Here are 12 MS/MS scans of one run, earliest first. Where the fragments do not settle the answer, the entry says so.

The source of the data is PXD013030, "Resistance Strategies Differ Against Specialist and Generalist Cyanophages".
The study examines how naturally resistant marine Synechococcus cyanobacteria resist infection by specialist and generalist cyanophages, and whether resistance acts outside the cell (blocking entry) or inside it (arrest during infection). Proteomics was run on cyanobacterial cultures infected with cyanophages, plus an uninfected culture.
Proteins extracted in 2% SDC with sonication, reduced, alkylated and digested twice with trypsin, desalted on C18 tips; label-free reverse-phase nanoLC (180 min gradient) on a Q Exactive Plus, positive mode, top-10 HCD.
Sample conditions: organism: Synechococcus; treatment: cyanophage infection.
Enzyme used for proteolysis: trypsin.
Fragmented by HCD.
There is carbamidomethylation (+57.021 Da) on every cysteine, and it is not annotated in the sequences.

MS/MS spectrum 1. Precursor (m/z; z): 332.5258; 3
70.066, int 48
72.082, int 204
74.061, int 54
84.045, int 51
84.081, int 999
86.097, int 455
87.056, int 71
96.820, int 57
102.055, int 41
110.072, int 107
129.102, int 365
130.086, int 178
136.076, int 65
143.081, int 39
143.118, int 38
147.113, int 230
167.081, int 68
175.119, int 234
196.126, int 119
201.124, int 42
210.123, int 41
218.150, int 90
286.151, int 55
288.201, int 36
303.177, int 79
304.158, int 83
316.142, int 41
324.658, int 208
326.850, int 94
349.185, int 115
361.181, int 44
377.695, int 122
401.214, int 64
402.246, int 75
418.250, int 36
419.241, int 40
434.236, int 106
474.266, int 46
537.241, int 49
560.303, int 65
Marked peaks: [(147.113, "y1+"), (74.061, "y1++"), (218.150, "y2+"), (560.303, "y5+"), (349.185, "y6++"), (377.695, "y7++"), (434.236, "y8++"), (129.102, "y1-H2O+"), (130.086, "y1-NH3+"), (201.124, "y2-NH3+"), (419.241, "b4-NH3+"), (210.123, "b4-NH3++"), (324.658, "b6-NH3++"), (326.850, "prec-NH3+++"), (84.081, "imm(K-NH3)"), (86.097, "imm(L/I)"), (87.056, "imm(N)"), (110.072, "imm(H)")]
Best match: KLGHNDLAK
ID confidence: confident, 99%
Theoretical neutral mass: 994.5560 Da
Order not fixed by the main ion series: N5-L7

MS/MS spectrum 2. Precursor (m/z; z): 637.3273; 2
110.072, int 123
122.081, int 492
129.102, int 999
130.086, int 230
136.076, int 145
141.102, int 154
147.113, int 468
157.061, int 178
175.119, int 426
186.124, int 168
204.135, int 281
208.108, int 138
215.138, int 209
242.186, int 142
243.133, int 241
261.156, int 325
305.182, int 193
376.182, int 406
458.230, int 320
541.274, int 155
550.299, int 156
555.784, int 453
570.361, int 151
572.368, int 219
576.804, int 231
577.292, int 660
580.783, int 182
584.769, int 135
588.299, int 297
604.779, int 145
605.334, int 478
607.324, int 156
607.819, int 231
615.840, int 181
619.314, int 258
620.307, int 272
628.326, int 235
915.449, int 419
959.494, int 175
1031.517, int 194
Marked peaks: [(147.113, "y1+"), (1031.517, "y8+"), (580.783, "y9++"), (243.133, "b2+"), (129.102, "y1-H2O+"), (130.086, "y1-NH3+"), (215.138, "a2+"), (628.326, "prec-H2O++"), (110.072, "imm(H)")]
Best match: IEETM(+15.99)HELKK
ID confidence: probable, 90%
Theoretical neutral mass: 1272.6384 Da
Order not fixed by the main ion series: E3-K9

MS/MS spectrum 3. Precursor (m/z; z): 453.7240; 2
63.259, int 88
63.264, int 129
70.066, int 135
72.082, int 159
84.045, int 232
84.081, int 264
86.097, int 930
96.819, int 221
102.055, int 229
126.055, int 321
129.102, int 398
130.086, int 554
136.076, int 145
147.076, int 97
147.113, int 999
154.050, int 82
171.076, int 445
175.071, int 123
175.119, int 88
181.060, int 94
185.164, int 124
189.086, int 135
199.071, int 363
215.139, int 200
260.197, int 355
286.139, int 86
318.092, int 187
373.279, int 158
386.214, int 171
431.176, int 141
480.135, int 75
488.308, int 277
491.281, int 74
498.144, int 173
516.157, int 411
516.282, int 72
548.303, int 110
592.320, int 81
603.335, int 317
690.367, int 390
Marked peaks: [(147.113, "y1+"), (260.197, "y2+"), (373.279, "y3+"), (488.308, "y4+"), (603.335, "y5+"), (690.367, "y6+"), (129.102, "y1-H2O+"), (130.086, "y1-NH3+"), (199.071, "b2-H2O+"), (516.157, "b5-H2O+"), (102.055, "a1+"), (189.086, "a2+"), (147.076, "internal SS-CO"), (175.071, "internal SS"), (318.092, "internal SDD"), (431.176, "internal SDDL"), (84.045, "imm(E-H2O)"), (84.081, "imm(K-NH3)"), (86.097, "imm(L/I)")]
Best match: ESSDDLIK
ID confidence: confident, 99%
Theoretical neutral mass: 905.4342 Da
Order not fixed by the main ion series: E1-S2

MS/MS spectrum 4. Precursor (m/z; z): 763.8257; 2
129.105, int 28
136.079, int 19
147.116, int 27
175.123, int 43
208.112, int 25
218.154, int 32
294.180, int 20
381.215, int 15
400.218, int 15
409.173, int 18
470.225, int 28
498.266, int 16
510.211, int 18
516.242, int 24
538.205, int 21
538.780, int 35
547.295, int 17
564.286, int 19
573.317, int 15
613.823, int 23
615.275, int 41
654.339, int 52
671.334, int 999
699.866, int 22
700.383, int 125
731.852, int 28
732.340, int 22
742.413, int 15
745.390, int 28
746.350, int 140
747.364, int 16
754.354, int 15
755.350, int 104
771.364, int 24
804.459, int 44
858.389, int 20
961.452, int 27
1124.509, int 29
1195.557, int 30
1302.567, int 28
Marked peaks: [(516.242, "y4+"), (771.364, "y7+"), (858.389, "y8+")]
Best match: (-17.03)-QPPM(+15.99)SESPGTPEDR
ID confidence: possible, 60%

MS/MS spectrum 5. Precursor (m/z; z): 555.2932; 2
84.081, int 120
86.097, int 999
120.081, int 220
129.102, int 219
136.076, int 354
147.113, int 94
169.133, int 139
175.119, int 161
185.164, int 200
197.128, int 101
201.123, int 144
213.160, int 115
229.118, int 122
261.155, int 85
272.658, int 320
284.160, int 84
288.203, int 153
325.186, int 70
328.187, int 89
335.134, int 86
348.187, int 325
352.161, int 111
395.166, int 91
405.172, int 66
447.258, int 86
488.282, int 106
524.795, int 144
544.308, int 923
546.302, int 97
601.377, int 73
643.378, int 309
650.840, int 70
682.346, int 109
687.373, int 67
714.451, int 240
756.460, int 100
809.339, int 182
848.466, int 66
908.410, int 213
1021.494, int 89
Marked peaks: [(147.113, "y1+"), (848.466, "y8+"), (129.102, "y1-H2O+"), (84.081, "imm(K-NH3)"), (86.097, "imm(L/I)"), (120.081, "imm(F)")]
Best match: FNEALSSTLK
ID confidence: possible, 60%
Another precursor seems to contribute: SKNNSYDVIVPVSGGK, charge 3, m/z 555.29; its peaks: y3+ 261.155, y4+ 348.187, y5+ 447.258, y6+ 544.308, y7+ 643.378, y8+ 756.460, b7+ 809.339, b8+ 908.410, b9+ 1021.494

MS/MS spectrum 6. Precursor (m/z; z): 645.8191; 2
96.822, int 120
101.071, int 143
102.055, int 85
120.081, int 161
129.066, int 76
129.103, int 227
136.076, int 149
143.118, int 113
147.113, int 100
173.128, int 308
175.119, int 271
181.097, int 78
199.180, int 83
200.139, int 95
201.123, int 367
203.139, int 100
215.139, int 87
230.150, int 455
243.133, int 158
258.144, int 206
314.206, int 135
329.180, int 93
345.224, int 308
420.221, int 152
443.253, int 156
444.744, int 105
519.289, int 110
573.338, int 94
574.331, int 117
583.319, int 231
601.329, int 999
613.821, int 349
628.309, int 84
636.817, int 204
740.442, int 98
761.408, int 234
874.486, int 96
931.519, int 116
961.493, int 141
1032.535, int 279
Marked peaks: [(175.119, "y1+"), (420.221, "y4+"), (519.289, "y5+"), (761.408, "y7+"), (874.486, "y8+"), (931.519, "y9+"), (181.097, "b2-CH4SO+"), (613.821, "prec-CH4SO++"), (636.817, "prec-H2O++"), (102.055, "imm(E)")]
Best match: M(+15.99)PDGIELVASSR
ID confidence: confident, 99%
Theoretical neutral mass: 1289.6286 Da
Order not fixed by the main ion series: M1-D3, E6-L7, A9-S11

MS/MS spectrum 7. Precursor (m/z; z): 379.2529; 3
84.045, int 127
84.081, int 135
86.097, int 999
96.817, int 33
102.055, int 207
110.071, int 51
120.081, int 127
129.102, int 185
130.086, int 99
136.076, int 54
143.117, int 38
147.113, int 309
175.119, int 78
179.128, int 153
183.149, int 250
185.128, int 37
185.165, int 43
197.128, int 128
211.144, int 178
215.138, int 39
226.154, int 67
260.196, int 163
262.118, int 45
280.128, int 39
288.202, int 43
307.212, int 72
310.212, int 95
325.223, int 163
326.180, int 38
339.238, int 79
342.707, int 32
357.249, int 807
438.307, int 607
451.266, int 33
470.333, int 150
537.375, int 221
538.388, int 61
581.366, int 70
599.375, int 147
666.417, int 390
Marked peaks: [(147.113, "y1+"), (260.196, "y2+"), (357.249, "y3+"), (179.128, "y3++"), (470.333, "y4+"), (599.375, "y5+"), (226.154, "b2+"), (325.223, "b3+"), (438.307, "b4+"), (537.375, "b5+"), (666.417, "b6+"), (129.102, "y1-H2O+"), (130.086, "y1-NH3+"), (339.238, "y3-H2O+"), (581.366, "y5-H2O+"), (307.212, "b3-H2O+"), (211.144, "b4-NH3++"), (197.128, "internal PV"), (310.212, "internal PVL"), (84.045, "imm(E-H2O)"), (84.081, "imm(K-NH3)"), (86.097, "imm(L/I)"), (102.055, "imm(E)")]
Best match: KPVLVEIPLK
ID confidence: confident, 99%
Theoretical neutral mass: 1134.7376 Da
Order not fixed by the main ion series: K1-P2

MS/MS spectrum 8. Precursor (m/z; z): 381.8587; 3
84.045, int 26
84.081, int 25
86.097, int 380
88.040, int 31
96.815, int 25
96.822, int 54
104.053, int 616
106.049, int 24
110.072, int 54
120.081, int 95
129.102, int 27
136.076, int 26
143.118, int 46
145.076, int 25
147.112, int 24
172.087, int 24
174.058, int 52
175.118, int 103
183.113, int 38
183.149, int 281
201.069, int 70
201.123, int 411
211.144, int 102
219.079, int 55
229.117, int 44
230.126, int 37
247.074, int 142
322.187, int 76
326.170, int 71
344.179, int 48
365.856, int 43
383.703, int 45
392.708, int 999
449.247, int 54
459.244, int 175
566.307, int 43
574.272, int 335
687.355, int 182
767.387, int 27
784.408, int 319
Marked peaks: [(175.118, "y1+"), (322.187, "y2+"), (459.244, "y3+"), (230.126, "y3++"), (574.272, "y4+"), (687.355, "y5+"), (344.179, "y5++"), (784.408, "y6+"), (392.708, "y6++"), (449.247, "y7++"), (247.074, "b2+"), (767.387, "y6-NH3+"), (383.703, "y6-H2O++"), (219.079, "a2+"), (183.149, "internal LP-CO"), (201.123, "internal DL-CO"), (211.144, "internal LP"), (229.117, "internal DL"), (326.170, "internal DLP"), (86.097, "imm(L/I)"), (88.040, "imm(D)"), (104.053, "imm(M)"), (110.072, "imm(H)"), (120.081, "imm(F)")]
Best match: MDLPIDHFR
ID confidence: confident, 99%
Theoretical neutral mass: 1142.5543 Da
Order not fixed by the main ion series: M1-D2

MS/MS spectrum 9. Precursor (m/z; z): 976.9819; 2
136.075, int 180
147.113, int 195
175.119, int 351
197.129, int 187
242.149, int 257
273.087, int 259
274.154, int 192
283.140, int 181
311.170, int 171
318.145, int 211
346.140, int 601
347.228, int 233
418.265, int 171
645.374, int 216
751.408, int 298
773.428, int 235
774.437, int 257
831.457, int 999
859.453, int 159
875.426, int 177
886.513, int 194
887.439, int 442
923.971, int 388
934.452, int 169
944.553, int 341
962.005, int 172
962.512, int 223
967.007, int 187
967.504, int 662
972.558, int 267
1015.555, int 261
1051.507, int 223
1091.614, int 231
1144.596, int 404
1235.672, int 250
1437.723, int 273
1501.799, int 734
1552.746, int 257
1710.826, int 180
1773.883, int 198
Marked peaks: [(175.119, "y1+"), (645.374, "y6+"), (773.428, "y7+"), (886.513, "y8+"), (1015.555, "y9+"), (1144.596, "y10+"), (1501.799, "y13+"), (751.408, "y13++")]
Best match: (+42.01)-M(+15.99)FDPFLEELQTGIQAR
ID confidence: probable, 90%
Theoretical neutral mass: 1951.9350 Da
Order not fixed by the main ion series: M1-D3, P4-L6, T11-A15

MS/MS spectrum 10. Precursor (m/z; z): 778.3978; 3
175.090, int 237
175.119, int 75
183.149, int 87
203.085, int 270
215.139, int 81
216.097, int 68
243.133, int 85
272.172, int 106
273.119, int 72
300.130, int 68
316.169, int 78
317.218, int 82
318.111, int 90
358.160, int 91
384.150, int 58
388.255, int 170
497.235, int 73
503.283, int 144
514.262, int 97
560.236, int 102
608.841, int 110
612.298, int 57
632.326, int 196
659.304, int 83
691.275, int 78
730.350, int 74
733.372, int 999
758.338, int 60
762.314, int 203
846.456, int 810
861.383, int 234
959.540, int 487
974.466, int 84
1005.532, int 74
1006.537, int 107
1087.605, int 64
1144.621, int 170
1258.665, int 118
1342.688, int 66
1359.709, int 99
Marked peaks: [(317.218, "y3+"), (388.255, "y4+"), (503.283, "y5+"), (632.326, "y6+"), (733.372, "y7+"), (846.456, "y8+"), (959.540, "y9+"), (1087.605, "y10+"), (1144.621, "y11+"), (1258.665, "y12+"), (1359.709, "y13+"), (203.085, "b2+"), (316.169, "b3+"), (560.236, "b5+"), (691.275, "b6+"), (762.314, "b7+"), (861.383, "b8+"), (974.466, "b9+"), (1342.688, "y13-NH3+"), (175.090, "a2+"), (215.139, "internal LT"), (216.097, "internal TN"), (243.133, "internal LE"), (273.119, "internal TNG"), (300.130, "internal NGQ"), (318.111, "internal DMA"), (358.160, "internal LED")]
Best match: AMLEDMAVLTNGQLITEDAGLK
ID confidence: confident, 99%
Theoretical neutral mass: 2332.1654 Da
Order not fixed by the main ion series: A1-M2, E4-D5, G20-K22

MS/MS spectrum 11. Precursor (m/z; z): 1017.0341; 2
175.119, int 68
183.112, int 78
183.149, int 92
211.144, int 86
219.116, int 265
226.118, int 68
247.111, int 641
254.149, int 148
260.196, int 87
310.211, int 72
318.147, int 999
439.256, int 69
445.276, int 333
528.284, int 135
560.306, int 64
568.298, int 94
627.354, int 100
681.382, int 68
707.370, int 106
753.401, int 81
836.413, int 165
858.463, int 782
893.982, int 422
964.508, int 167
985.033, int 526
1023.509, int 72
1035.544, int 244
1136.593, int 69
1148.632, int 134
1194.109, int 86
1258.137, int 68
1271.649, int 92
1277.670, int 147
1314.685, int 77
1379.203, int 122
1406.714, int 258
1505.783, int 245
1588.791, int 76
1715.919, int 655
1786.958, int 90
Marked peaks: [(260.196, "y2+"), (445.276, "y4+"), (560.306, "y5+"), (707.370, "y6+"), (836.413, "y7+"), (964.508, "y8+"), (1035.544, "y9+"), (1148.632, "y10+"), (1277.670, "y11+"), (1406.714, "y12+"), (1505.783, "y13+"), (753.401, "y13++"), (1715.919, "y15+"), (858.463, "y15++"), (1786.958, "y16+"), (893.982, "y16++"), (247.111, "b2+"), (318.147, "b3+"), (528.284, "b5+"), (627.354, "b6+"), (1588.791, "b14+"), (183.112, "b2-CH4SO+"), (254.149, "b3-CH4SO+"), (219.116, "a2+"), (985.033, "prec-CH4SO++"), (183.149, "internal PI-CO"), (211.144, "internal PI"), (310.211, "internal PIV"), (439.256, "internal PIVE"), (568.298, "internal PIVEE"), (681.382, "internal PIVEEI")]
Best match: M(+15.99)VAPIVEEIAKEFDGQIK
ID confidence: confident, 99%
Theoretical neutral mass: 2032.0551 Da
Order not fixed by the main ion series: M1-V2, P4-I5, G15-Q16, I17-K18

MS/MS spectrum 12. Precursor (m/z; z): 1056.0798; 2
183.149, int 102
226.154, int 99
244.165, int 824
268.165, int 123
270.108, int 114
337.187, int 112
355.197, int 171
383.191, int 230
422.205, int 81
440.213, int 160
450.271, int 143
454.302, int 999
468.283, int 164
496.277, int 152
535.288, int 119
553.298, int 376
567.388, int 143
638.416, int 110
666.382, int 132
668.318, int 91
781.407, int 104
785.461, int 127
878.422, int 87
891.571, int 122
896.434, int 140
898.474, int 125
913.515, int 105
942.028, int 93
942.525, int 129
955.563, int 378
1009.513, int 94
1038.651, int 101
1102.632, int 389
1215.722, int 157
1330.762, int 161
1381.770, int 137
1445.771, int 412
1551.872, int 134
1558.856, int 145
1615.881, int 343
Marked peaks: [(244.165, "y2+"), (454.302, "y4+"), (567.388, "y5+"), (638.416, "y6+"), (785.461, "y7+"), (955.563, "y9+"), (1102.632, "y10+"), (1215.722, "y11+"), (1330.762, "y12+"), (1445.771, "y13+"), (1558.856, "y14+"), (1615.881, "y15+"), (913.515, "y17++"), (942.028, "y18++"), (383.191, "b4+"), (496.277, "b5+"), (553.298, "b6+"), (666.382, "b7+"), (781.407, "b8+"), (896.434, "b9+"), (1009.513, "b10+"), (226.154, "y2-H2O+"), (891.571, "y9-CH4SO+"), (1381.770, "y13-CH4SO+"), (1551.872, "y15-CH4SO+"), (535.288, "b6-H2O+"), (878.422, "b9-H2O+"), (355.197, "a4+"), (468.283, "a5+"), (268.165, "internal GPL"), (270.108, "internal DGP"), (942.525, "y18++ isotope")]
Best match: IDGPLGLDDLFGLM(+15.99)ALPLPK
ID confidence: confident, 99%
Theoretical neutral mass: 2110.1384 Da
Order not fixed by the main ion series: I1-D2, G12-L13, P17-L18, P19-K20